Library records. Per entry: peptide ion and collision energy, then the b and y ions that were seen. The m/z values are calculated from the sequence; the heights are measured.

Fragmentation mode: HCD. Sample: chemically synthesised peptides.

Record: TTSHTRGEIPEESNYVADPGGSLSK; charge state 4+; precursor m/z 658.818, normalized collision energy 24
'147.113' '8' y(1)
'203.103' '7' b(2)
'234.145' '12' y(2)
'323.182' '301' y(7)++
'347.229' '10' y(3)
'380.695' '62' y(8)++
'403.867' '3' b(11)+++
'416.214' '12' y(9)++
'427.194' '5' b(4)
'434.261' '7' y(4)
'435.707' '5' b(8)++
'446.881' '14' b(12)+++
'465.748' '31' y(10)++
'475.892' '10' b(13)+++
'491.282' '18' y(5)
'492.249' '55' b(9)++
'513.906' '19' b(14)+++
'528.241' '3' b(5)
'540.775' '5' b(10)++
'547.280' '7' y(11)++
'548.304' '48' y(6)
'568.260' '130' b(15)+++
'601.283' '29' b(16)+++
'604.301' '3' y(12)++
'605.297' '63' b(11)++
'624.962' '11' b(17)+++
'645.357' '705' y(7)
'669.818' '134' b(12)++
'684.342' '7' b(6)
'713.334' '110' b(13)++
'760.384' '222' y(8)
'762.680' '2' b(22)+++
'770.355' '1000' b(14)++
'825.386' '5' y(16)++
'829.386' '11' b(24)+++
'831.421' '724' y(9)
'851.887' '846' b(15)++
'870.406' '17' b(8)
'901.421' '107' b(16)++
'930.489' '143' y(10)
'936.940' '26' b(17)++
'983.490' '152' b(9)
'994.453' '66' b(18)++
'1080.543' '4' b(10)
'1093.552' '16' y(11)
'1209.586' '8' b(11)
'1338.628' '6' b(12)
'1539.703' '4' b(14)

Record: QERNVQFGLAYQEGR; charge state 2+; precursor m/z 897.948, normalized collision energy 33
'175.119' '396' y(1)
'232.140' '1000' y(2)
'258.108' '239' b(2)
'361.183' '66' y(3)
'414.210' '199' b(3)
'480.238' '78' b(8)++
'489.242' '84' y(4)
'528.253' '165' b(4)
'536.780' '64' b(9)++
'572.299' '62' b(10)++
'627.321' '88' b(5)
'652.305' '238' y(5)
'723.342' '360' y(6)
'755.379' '236' b(6)
'769.397' '955' y(13)++
'833.918' '198' y(14)++
'836.426' '79' y(7)
'893.448' '677' y(8)
'902.448' '170' b(7)
'959.469' '179' b(8)
'1040.516' '550' y(9)
'1072.553' '249' b(9)
'1143.591' '339' b(10)
'1168.575' '451' y(10)
'1267.643' '206' y(11)
'1306.654' '255' b(11)
'1381.686' '305' y(12)
'1563.755' '154' b(13)
'1620.776' '65' b(14)

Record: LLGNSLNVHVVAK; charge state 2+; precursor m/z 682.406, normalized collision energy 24
'147.113' '124' y(1)
'218.150' '257' y(2)
'227.175' '383' b(2)
'284.197' '95' b(3)
'317.218' '253' y(3)
'398.240' '113' b(4)
'416.287' '150' y(4)
'440.274' '11' y(8)++
'483.790' '27' y(9)++
'485.272' '64' b(5)
'524.301' '24' b(10)++
'540.812' '137' y(10)++
'553.346' '264' y(5)
'569.322' '1000' y(11)++
'573.835' '39' b(11)++
'598.356' '24' b(6)
'609.354' '26' b(12)++
'625.864' '467' y(12)++
'652.414' '102' y(6)
'712.399' '13' b(7)
'766.457' '310' y(7)
'811.467' '55' b(8)
'879.541' '214' y(8)
'948.526' '106' b(9)
'966.573' '267' y(9)
'1047.595' '181' b(10)
'1080.616' '66' y(10)
'1137.637' '699' y(11)
'1146.663' '184' b(11)
'1217.700' '73' b(12)
'1250.722' '20' y(12)

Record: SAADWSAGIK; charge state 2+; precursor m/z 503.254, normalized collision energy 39
'147.113' '211' y(1)
'159.076' '1000' b(2)
'230.114' '66' b(3)
'260.197' '85' y(2)
'317.218' '310' y(3)
'345.140' '38' b(4)
'388.255' '258' y(4)
'475.287' '370' y(5)
'531.220' '8' b(5)
'661.367' '368' y(6)
'776.394' '301' y(7)
'847.431' '337' y(8)
'918.468' '23' y(9)

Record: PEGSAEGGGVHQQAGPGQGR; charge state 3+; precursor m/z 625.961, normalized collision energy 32
'175.119' '33' y(1)
'227.103' '671' b(2)
'232.140' '64' y(2)
'257.640' '15' y(5)++
'284.124' '194' b(3)
'286.151' '7' y(6)++
'321.670' '5' y(7)++
'360.199' '16' y(3)
'371.156' '116' b(4)
'385.699' '3' y(8)++
'417.220' '15' y(4)
'442.193' '57' b(5)
'449.728' '26' y(9)++
'489.717' '124' b(11)++
'514.273' '148' y(5)
'518.258' '240' y(10)++
'553.747' '135' b(12)++
'567.792' '17' y(11)++
'571.295' '268' y(6)
'596.302' '39' y(12)++
'617.776' '122' b(13)++
'624.813' '97' y(13)++
'628.257' '13' b(7)
'642.332' '265' y(7)
'653.324' '478' y(14)++
'681.805' '24' b(15)++
'717.845' '229' y(15)++
'742.300' '20' b(9)
'753.364' '262' y(16)++
'758.842' '4' b(17)++
'770.390' '196' y(8)
'796.880' '133' y(17)++
'822.872' '7' b(18)++
'825.391' '1000' y(18)++
'841.369' '48' b(10)
'889.912' '375' y(19)++
'898.449' '147' y(9)
'978.428' '43' b(11)
'1035.508' '76' y(10)
'1106.486' '6' b(12)
'1134.576' '4' y(11)
'1248.619' '6' y(13)
'1305.641' '17' y(14)

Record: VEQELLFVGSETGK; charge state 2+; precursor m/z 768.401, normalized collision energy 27
'147.113' '70' y(1)
'204.134' '71' y(2)
'229.118' '277' b(2)
'305.182' '171' y(3)
'357.177' '253' b(3)
'434.225' '47' y(4)
'486.219' '290' b(4)
'521.257' '130' y(5)
'578.278' '809' y(6)
'599.304' '233' b(5)
'654.346' '123' y(12)++
'677.346' '492' y(7)
'712.388' '125' b(6)
'824.415' '1000' y(8)
'859.456' '114' b(7)
'937.499' '810' y(9)
'958.524' '60' b(8)
'1050.583' '351' y(10)
'1179.626' '233' y(11)
'1307.684' '115' y(12)

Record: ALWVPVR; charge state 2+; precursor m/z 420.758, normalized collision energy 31
'175.119' '161' y(1)
'185.128' '115' b(2)
'371.240' '733' y(3)
'470.309' '421' y(4)
'656.388' '1000' y(5)
'769.472' '9' y(6)

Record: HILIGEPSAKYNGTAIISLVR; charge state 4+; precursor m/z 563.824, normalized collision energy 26
'175.119' '75' y(1)
'251.150' '324' b(2)
'274.187' '98' y(2)
'294.197' '117' y(5)++
'332.195' '32' b(6)++
'350.739' '34' y(6)++
'364.234' '98' b(3)
'387.271' '149' y(3)
'474.303' '1000' y(4)
'477.318' '173' b(4)
'530.638' '109' y(15)+++
'534.340' '112' b(5)
'587.388' '973' y(5)
'663.382' '474' b(6)
'668.049' '97' y(19)+++
'690.867' '73' b(13)++
'700.472' '215' y(6)
'741.391' '84' b(14)++
'771.509' '116' y(7)
'776.910' '403' b(15)++
'795.454' '102' y(15)++
'833.452' '179' b(16)++
'918.504' '82' b(9)

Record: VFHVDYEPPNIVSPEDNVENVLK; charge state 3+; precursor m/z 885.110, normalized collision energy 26
'147.113' '39' y(1)
'260.197' '65' y(2)
'359.265' '10' y(3)
'384.203' '88' b(3)
'445.706' '15' b(7)++
'473.308' '68' y(4)
'483.271' '62' b(4)
'494.232' '161' b(8)++
'542.759' '68' b(9)++
'578.796' '713' y(10)++
'598.298' '62' b(5)
'599.780' '465' b(10)++
'602.351' '86' y(5)
'622.312' '420' y(11)++
'656.322' '691' b(11)++
'701.419' '32' y(6)
'705.856' '205' b(12)++
'749.372' '236' b(13)++
'761.362' '103' b(6)
'815.462' '69' y(7)
'862.420' '35' b(15)++
'882.462' '240' y(16)++
'890.404' '864' b(7)
'930.489' '108' y(8)
'987.457' '119' b(8)
'1026.489' '30' b(18)++
'1059.532' '103' y(9)
'1156.584' '1000' y(10)
'1197.566' '12' b(21)++
'1198.553' '528' b(10)
'1243.616' '977' y(11)
'1311.637' '187' b(11)
'1342.685' '324' y(12)
'1410.705' '128' b(12)
'1455.769' '14' y(13)
'1497.737' '82' b(13)

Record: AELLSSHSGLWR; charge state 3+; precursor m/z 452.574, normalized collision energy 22
'175.119' '12' y(1)
'201.087' '388' b(2)
'314.171' '89' b(3)
'361.198' '14' y(2)
'369.693' '5' b(7)++
'378.201' '46' y(6)++
'413.209' '6' b(8)++
'421.717' '53' y(7)++
'427.255' '10' b(4)
'465.233' '348' y(8)++
'474.282' '3' y(3)
'521.775' '474' y(9)++
'531.304' '27' y(4)
'578.317' '1000' y(10)++
'618.336' '60' y(5)
'642.838' '103' y(11)++
'755.395' '21' y(6)
'842.427' '15' y(7)
'929.459' '53' y(8)

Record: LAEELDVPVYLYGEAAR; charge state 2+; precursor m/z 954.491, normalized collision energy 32
'175.119' '27' y(1)
'185.128' '106' b(2)
'246.156' '9' y(2)
'314.171' '78' b(3)
'317.193' '32' y(3)
'443.214' '120' b(4)
'446.236' '4' y(4)
'503.257' '48' y(5)
'556.298' '32' b(5)
'569.798' '11' y(10)++
'666.321' '56' y(6)
'671.325' '102' b(6)
'770.393' '30' b(7)
'779.405' '40' y(7)
'867.446' '4' b(8)
'942.468' '59' y(8)
'966.514' '3' b(9)
'1041.536' '26' y(9)
'1138.589' '1000' y(10)
'1237.658' '116' y(11)
'1352.684' '160' y(12)
'1465.769' '53' y(13)
'1594.811' '21' y(14)
'1723.854' '5' y(15)

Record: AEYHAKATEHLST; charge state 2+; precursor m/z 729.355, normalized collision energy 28
'201.087' '55' b(2)
'457.241' '51' y(4)
'501.209' '143' b(4)
'547.783' '115' y(10)++
'569.767' '499' b(10)++
'572.246' '141' b(5)
'626.309' '1000' b(11)++
'629.315' '200' y(11)++
'669.826' '556' b(12)++
'687.331' '39' y(6)
'700.341' '35' b(6)
'758.368' '43' y(7)
'771.378' '44' b(7)
'872.426' '46' b(8)
'886.463' '64' y(8)
'957.500' '145' y(9)
'1001.469' '68' b(9)
'1094.559' '50' y(10)
'1138.528' '69' b(10)

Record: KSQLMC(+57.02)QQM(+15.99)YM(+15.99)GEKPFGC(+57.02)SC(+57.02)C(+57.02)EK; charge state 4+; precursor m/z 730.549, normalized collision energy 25
'147.113' '35' y(1)
'216.134' '47' b(2)
'344.193' '118' b(3)
'374.678' '44' b(6)++
'438.707' '75' b(7)++
'457.277' '269' b(4)
'502.736' '324' b(8)++
'535.877' '49' y(13)+++
'572.715' '144' y(9)++
'576.254' '379' b(9)++
'588.317' '495' b(5)
'590.231' '163' y(14)+++
'636.762' '84' y(10)++
'639.243' '162' y(15)+++
'657.786' '90' b(10)++
'681.929' '74' y(16)+++
'701.283' '84' y(11)++
'729.794' '665' y(12)++
'748.348' '204' b(6)
'777.959' '234' y(18)+++
'803.312' '728' y(13)++
'821.639' '127' y(19)+++
'876.407' '210' b(7)
'884.844' '1000' y(14)++
'958.361' '447' y(15)++
'1004.465' '190' b(8)
'1022.391' '90' y(16)++
'1144.422' '146' y(9)
'1151.501' '59' b(9)